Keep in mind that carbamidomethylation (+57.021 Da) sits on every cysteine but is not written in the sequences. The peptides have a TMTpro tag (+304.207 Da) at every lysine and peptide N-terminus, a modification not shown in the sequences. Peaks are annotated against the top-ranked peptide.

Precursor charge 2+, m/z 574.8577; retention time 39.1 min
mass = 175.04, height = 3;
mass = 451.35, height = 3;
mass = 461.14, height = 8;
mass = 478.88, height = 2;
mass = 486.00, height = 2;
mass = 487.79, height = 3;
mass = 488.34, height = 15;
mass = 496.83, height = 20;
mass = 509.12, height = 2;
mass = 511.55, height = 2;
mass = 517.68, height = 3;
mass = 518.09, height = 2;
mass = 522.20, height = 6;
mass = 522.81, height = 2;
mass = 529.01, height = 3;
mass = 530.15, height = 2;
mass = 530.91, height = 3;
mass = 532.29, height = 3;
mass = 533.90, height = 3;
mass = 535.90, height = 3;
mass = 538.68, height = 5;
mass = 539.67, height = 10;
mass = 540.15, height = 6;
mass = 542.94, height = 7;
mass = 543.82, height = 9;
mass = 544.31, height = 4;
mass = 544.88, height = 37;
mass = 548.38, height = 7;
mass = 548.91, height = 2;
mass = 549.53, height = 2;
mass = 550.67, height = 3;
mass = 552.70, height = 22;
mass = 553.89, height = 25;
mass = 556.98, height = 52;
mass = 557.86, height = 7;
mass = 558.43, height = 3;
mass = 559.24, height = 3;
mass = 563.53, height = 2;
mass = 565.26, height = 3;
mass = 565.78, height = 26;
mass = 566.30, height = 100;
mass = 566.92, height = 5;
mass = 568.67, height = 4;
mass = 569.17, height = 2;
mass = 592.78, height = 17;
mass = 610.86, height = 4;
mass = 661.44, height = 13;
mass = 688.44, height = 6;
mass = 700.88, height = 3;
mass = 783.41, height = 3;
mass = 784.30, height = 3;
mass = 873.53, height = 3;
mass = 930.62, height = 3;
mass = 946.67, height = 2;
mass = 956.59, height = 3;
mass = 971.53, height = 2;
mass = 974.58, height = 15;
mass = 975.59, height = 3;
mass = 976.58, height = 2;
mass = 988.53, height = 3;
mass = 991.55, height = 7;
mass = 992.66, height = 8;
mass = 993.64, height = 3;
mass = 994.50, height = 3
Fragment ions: 175.04 y1; 488.34 y4; 532.29 b2; 566.30 prec-H2O(2+); 661.44 b3; 688.44 y6; 873.53 b5; 956.59 b6-H2O; 974.58 b6; 975.59 b6 isotope
Top hit: RAEVLTR
Probability: 70%
Close rivals: RAESILR - 15%
Another sequence also explains some of the peaks.
Neutral mass: 1147.701 Da

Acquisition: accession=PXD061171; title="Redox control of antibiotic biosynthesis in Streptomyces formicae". Source organism: Streptomyces formicae. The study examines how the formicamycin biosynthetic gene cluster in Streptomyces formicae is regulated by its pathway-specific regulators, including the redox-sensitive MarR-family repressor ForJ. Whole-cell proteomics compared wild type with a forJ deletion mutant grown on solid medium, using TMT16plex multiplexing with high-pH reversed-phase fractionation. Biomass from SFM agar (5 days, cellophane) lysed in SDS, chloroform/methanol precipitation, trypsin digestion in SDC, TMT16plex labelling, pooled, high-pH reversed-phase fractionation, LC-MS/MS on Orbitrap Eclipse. Sample details: material: whole-cell biomass; medium: SFM agar; time: 5 days growth. Proteolytic enzyme: trypsin. Setup: Orbitrap Eclipse, CID. Expect fragment mass errors of up to 0.5 m/z.